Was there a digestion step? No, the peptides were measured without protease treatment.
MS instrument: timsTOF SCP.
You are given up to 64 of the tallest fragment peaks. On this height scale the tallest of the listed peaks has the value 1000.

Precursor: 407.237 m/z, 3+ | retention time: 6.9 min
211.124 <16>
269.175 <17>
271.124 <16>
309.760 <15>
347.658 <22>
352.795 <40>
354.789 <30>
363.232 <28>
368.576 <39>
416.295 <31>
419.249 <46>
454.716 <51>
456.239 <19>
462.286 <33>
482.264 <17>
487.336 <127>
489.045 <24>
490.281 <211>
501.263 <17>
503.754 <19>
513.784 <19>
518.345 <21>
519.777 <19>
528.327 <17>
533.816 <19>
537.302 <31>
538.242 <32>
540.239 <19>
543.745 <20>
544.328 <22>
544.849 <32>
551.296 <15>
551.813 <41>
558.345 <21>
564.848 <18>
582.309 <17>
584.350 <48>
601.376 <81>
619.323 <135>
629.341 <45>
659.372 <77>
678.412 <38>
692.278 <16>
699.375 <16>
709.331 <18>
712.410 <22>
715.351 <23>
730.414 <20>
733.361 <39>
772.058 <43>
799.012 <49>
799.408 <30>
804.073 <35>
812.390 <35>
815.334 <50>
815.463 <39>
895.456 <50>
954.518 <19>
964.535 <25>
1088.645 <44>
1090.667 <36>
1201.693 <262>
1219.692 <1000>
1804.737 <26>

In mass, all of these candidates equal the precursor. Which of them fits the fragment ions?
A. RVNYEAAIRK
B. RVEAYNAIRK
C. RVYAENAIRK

Option C.

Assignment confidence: very strong, 99%
Ions assigned:
416.295 y3
419.249 b3
462.286 a4
487.336 y4
490.281 b4
537.302 b9++
584.350 y5-NH3
601.376 y5
619.323 b5
712.410 y6-H2O
715.351 b6-H2O
730.414 y6
733.361 b6
964.535 y8
1219.692 prec